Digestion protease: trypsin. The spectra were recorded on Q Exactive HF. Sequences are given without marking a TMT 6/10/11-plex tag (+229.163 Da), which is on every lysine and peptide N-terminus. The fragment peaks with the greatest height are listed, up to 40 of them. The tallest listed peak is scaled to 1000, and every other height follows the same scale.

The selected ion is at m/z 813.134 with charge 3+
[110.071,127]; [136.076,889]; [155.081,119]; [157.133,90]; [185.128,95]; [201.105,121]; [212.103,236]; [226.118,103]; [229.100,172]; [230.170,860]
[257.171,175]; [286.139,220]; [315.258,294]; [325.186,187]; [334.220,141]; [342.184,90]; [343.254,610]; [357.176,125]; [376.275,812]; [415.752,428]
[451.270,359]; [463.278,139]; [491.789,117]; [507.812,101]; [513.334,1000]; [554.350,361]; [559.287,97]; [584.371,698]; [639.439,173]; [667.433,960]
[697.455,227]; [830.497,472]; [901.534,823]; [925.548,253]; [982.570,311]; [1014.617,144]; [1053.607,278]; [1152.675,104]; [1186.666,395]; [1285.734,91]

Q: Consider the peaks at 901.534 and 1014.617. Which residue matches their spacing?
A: Subtraction gives 113.083, which matches the residue mass of leucine or isoleucine (L/I) (113.084).

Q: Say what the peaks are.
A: 513.334 [y2+]; 667.433 [b4+]; 136.076 [imm Y]; 230.170 [intact tag]; 901.534 [b6+]; 376.275 [y1+]; 584.371 [y3+]; 343.254 [b1+]; 830.497 [b5+]; 1186.666 [b9+]; 554.350 [b3+]; 982.570 [y7+]; 315.258 [a1+]; 1053.607 [y8+]; 925.548 [y6+]; 212.103 [int(PN)]; 697.455 [y4+]; 286.139 [int(IGD)]; 325.186 [int(PNI)]; 257.171 [y2++]; 639.439 [a4+]; 229.100 [int(PM)]; 1014.617 [b7+]; 463.278 [y6++]; 110.071 [imm H]; 357.176 [int(AIGD)]; 201.105 [int(PM-CO)]; 155.081 [int(GP)]; 491.789 [y7++]; 1152.675 [y9+]; 226.118 [int(AGP)]; 559.287 [int(PNIYA)]; 185.128 [int(AI)]; 1285.734 [b10+]; 157.133 [int(AI-CO)]; 342.184 [int(PML)]

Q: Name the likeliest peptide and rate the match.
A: IPNIYAIGDVVAGPMLAHK
Match probability: 99%

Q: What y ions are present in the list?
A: y1, y2, y3, y4, y6, y7, y8 and y9.